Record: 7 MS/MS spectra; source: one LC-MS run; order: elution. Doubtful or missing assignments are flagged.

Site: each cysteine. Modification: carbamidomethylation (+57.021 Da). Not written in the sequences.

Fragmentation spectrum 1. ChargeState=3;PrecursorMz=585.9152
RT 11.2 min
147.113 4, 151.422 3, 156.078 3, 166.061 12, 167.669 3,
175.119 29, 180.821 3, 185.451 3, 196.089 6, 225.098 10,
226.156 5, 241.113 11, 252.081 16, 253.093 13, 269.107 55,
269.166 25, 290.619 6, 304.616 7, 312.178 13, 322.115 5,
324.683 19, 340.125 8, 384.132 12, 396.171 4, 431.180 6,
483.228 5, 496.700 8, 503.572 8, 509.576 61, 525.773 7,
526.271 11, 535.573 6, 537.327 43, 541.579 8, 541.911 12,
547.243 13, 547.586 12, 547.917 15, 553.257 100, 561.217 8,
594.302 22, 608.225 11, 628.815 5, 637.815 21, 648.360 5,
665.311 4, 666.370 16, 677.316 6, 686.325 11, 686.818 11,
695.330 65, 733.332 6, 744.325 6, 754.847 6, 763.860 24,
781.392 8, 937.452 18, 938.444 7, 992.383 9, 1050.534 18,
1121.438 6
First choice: MHDSHLSS(ph)DEPKHR (0.55); MHDSHLS(ph)SDEPKHR (0.45)
The doubt is over which residue is modified.
Organism: Mus musculus
Interpreted peaks, assuming the first:
* 553.26 = precursor-H3PO4 3+
* 695.33 = y12-H3PO4 2+
* 269.11 = b2
* 537.33 = y4
* 175.12 = y1
* 269.17 = y4 2+
* 763.86 = y13-H3PO4 2+
* 594.30 = y10-H3PO4 2+
* 637.82 = y11-H3PO4 2+
* 324.68 = y5-H2O 2+
* 937.45 = y8-H3PO4
* 1050.53 = y9-H3PO4
* 666.37 = y5
* 253.09 = internal HD
* 312.18 = y2
* 384.13 = b3
* 608.23 = b5
* 241.11 = a2
* 225.10 = internal SH
* 992.38 = b9-H3PO4
* 340.13 = internal HDS
* 496.70 = b9-H3PO4 2+
* 561.22 = b10-H3PO4 2+
* 781.39 = y6
* 304.62 = b5 2+
* 525.77 = y9-H3PO4 2+
* 1121.44 = b10-H3PO4
* 744.33 = y12 2+
* 226.16 = internal PK
* 322.12 = internal HDS-H2O
* 648.36 = y5-H2O

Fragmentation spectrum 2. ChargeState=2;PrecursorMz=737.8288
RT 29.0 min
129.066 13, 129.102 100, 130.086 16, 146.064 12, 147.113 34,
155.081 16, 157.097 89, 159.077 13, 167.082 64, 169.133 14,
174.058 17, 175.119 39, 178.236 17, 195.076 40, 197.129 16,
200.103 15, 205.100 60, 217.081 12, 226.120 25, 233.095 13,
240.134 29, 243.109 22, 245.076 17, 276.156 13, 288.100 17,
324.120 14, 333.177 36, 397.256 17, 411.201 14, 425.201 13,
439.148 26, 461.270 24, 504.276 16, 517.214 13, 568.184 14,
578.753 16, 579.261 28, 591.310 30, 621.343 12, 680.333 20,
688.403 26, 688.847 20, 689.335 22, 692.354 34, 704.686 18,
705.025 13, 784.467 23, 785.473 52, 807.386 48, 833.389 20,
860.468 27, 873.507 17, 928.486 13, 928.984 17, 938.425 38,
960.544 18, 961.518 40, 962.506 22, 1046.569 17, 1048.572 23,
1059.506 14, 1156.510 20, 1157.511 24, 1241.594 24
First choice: (ac)-MNQTAS(ph)VSHHIK (0.85)
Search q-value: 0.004 | Organism: Mus musculus | Residues the ladder does not order: A5-V7, S8-H9, H10-I11
Interpreted peaks:
* 129.10 = y1-H2O
* 961.52 = y9-H3PO4
* 147.11 = y1
* 860.47 = y8-H3PO4
* 688.85 = precursor-H3PO4 2+
* 174.06 = b1
* 397.26 = y3
* 288.10 = b2
* 130.09 = y1-NH3
* 1059.51 = y9
* 517.21 = b4
* 146.06 = a1
* 621.34 = y5

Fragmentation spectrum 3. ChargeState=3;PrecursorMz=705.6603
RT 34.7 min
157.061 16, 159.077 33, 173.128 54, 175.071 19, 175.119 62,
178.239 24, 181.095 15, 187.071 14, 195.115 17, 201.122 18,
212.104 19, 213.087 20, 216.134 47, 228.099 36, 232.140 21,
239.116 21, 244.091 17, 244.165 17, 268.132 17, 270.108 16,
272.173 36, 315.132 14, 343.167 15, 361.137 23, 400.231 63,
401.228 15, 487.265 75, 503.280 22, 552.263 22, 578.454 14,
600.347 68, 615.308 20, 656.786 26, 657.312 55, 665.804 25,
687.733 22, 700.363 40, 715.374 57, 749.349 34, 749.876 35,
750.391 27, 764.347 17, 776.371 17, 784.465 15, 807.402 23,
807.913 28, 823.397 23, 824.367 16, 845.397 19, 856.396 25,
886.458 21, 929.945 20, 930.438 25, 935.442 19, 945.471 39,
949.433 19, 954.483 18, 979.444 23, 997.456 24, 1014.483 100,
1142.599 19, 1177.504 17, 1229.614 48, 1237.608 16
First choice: ASSSADVGISKS(ph)TEDLSPQR (0.85); ASSSADVGISKST(ph)EDLSPQR (0.10)
The doubt is over which residue is modified.
Organism: Mus musculus | Residues the ladder does not order: A1-S2, S4-A5, D6-V7, G8-S12, T13-E14, P18-Q19
Interpreted peaks, assuming the first:
* 1014.48 = y9-H3PO4
* 487.27 = y4
* 600.35 = y5
* 400.23 = y3
* 175.12 = y1
* 715.37 = y6
* 173.13 = internal IS-CO
* 1229.61 = y11-H3PO4
* 216.13 = internal SK
* 700.36 = y13-H3PO4 2+
* 945.47 = y8
* 228.10 = b3-H2O
* 749.35 = y13 2+
* 159.08 = b2
* 856.40 = y15 2+
* 361.14 = internal SSAD
* 807.40 = y15-H3PO4 2+
* 886.46 = y17-H3PO4 2+
* 929.95 = y18-H3PO4 2+
* 615.31 = y11-H3PO4 2+
* 175.07 = internal SS
* 935.44 = y17 2+
* 1142.60 = y10-H3PO4
* 201.12 = internal IS
* 157.06 = internal SS-H2O
* 187.07 = internal AD
* 315.13 = b4-H2O

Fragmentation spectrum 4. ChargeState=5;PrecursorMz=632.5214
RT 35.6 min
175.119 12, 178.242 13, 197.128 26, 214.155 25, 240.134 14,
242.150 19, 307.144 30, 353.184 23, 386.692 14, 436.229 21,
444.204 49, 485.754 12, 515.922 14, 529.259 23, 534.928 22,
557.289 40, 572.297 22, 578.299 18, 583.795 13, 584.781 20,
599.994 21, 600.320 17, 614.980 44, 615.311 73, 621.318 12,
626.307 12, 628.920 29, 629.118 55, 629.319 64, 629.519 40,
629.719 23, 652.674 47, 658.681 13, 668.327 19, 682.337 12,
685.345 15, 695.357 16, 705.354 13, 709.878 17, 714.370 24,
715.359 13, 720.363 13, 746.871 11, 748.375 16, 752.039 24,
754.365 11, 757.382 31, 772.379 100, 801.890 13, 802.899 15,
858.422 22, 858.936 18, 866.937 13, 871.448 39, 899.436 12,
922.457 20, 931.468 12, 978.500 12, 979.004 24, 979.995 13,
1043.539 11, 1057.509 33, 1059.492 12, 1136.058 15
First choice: QLQQQREEKEQHGLQLQGEVSQLHCK (0.90)
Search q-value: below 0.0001 | Organism: Mus musculus | Residues the ladder does not order: Q1-L2, Q3-E10, Q11-L14, Q15-L16, C25-K26
Interpreted peaks:
* 772.38 = y6
* 629.32 = precursor-NH3 5+ isotope
* 629.12 = precursor-NH3 5+
* 444.20 = y3
* 629.52 = precursor-NH3 5+ 2nd isotope
* 557.29 = y4
* 871.45 = y7
* 1057.51 = y9
* 307.14 = y2
* 628.92 = precursor-H2O 5+
* 214.16 = a2
* 979.00 = b16-NH3 2+
* 629.72 = precursor-NH3 5+ 3rd isotope
* 529.26 = y9 2+
* 353.18 = b3-NH3
* 858.42 = b14-NH3 2+
* 436.23 = y7 2+
* 584.78 = y10-NH3 2+
* 922.46 = b15-NH3 2+
* 242.15 = b2
* 668.33 = y5-NH3
* 578.30 = b14 3+
* 858.94 = y15-NH3 2+
* 685.35 = y5
* 1136.06 = b19-NH3 2+
* 386.69 = y6 2+
* 658.68 = b16 3+
* 705.35 = y12-NH3 2+
* 801.89 = b13-NH3 2+
* 866.94 = b14 2+
* 720.36 = b18 3+
* 621.32 = y16 3+
* 978.50 = b16-H2O 2+
* 931.47 = y16 2+
* 754.37 = y6-H2O

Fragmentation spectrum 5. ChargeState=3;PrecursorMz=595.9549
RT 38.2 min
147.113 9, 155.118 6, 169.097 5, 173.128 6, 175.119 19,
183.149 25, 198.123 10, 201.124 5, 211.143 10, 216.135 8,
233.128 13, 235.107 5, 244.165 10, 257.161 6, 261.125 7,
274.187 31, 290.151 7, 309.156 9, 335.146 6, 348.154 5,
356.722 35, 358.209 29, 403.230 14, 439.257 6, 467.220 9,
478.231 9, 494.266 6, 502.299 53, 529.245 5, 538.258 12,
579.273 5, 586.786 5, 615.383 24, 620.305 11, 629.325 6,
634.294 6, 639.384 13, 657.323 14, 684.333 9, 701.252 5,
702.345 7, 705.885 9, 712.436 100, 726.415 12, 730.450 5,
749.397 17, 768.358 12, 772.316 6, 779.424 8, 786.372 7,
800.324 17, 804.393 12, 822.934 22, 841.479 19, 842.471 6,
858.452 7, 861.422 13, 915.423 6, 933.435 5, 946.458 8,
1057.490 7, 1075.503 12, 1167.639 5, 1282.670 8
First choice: KSSSS(ph)SGVPYSPAIPNK (0.20); KSSS(ph)SSGVPYSPAIPNK (0.20); KSS(ph)SSSGVPYSPAIPNK (0.20); KSSSSS(ph)GVPYSPAIPNK (0.20)
The doubt is over which residue is modified.
Interpreted peaks, assuming the first:
* 358.21 = y3
* 800.32 = b8
* 639.38 = y6
* 726.42 = y7
* 198.12 = b2-H2O
* 147.11 = y1
* 216.14 = b2
* 702.35 = b8-H3PO4
* 701.25 = b7

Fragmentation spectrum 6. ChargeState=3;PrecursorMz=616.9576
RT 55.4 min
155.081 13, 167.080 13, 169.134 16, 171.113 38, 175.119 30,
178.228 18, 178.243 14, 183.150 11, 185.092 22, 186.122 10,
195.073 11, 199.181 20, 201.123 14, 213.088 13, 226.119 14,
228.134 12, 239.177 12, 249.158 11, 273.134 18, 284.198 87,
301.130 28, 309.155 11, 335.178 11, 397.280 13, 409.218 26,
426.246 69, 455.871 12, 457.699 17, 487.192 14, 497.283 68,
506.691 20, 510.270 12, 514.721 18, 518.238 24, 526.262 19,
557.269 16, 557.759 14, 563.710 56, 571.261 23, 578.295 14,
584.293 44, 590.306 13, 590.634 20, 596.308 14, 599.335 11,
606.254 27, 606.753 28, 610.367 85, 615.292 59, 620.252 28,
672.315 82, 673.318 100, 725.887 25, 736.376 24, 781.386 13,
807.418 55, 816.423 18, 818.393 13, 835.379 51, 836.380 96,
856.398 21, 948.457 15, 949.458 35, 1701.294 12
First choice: HYSRS(ph)WDNILAPGPR (0.60); HYS(ph)RSWDNILAPGPR (0.35)
The doubt is over which residue is modified.
Organism: Mus musculus
Interpreted peaks, assuming the first:
* 610.37 = y6
* 426.25 = y4
* 497.28 = y5
* 563.71 = b8 2+
* 807.42 = y14-H3PO4 2+
* 584.29 = precursor-H3PO4 3+
* 175.12 = y1
* 301.13 = b2
* 620.25 = b9 2+
* 409.22 = y4-NH3
* 725.89 = y13-H3PO4 2+
* 571.26 = b9-H3PO4 2+
* 856.40 = y14 2+
* 506.69 = b7 2+
* 273.13 = a2
* 514.72 = b8-H3PO4 2+
* 457.70 = b7-H3PO4 2+
* 226.12 = internal APG
Likely co-fragmented peptide: GILLYGPPGCGK/2 at m/z 616.33, with b2 171.11, b3 284.20, b4 397.28, y5 518.24, y6 615.29, y7 672.32, y8 835.38, y9 948.46

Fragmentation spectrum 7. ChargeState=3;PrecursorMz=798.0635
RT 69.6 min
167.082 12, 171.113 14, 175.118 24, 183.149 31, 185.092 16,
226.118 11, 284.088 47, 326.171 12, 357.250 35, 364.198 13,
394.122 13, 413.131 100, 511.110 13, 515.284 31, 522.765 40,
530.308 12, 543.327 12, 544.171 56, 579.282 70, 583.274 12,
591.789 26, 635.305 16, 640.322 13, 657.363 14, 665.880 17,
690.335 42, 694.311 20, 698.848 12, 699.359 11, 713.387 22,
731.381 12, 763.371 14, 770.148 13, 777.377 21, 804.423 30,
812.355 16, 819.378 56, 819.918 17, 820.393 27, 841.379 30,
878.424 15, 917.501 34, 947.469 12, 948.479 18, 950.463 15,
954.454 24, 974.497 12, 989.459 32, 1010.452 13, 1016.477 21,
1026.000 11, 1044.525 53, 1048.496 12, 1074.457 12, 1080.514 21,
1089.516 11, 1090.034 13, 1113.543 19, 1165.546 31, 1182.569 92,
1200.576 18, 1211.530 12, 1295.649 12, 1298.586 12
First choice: KVAEQTFIKDDYLETLSS(ph)PK (0.45); KVAEQTFIKDDYLETLS(ph)SPK (0.20); KVAEQTFIKDDYLET(ph)LSSPK (0.15)
The doubt is over which residue is modified.
Organism: Mus musculus
Interpreted peaks, assuming the first:
* 917.50 = b8
* 841.38 = y7
* 804.42 = b7
* 954.45 = y8
* 694.31 = y6-H2O
* 657.36 = b6
* 640.32 = b6-NH3
* 1026.00 = b18-H3PO4 2+

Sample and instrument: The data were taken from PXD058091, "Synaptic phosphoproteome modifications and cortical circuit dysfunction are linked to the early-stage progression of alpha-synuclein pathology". organism=Mus musculus. Sample conditions: strain: C57; material: sensorimotor cortex homogenate; treatment: alpha-synuclein preformed fibrils; time: 3 months post-injection; extract: phosphopeptide enrichment (PolyMAC). The protease used was trypsin. Instrument used: Orbitrap Fusion Lumos. Fragmentation used: HCD.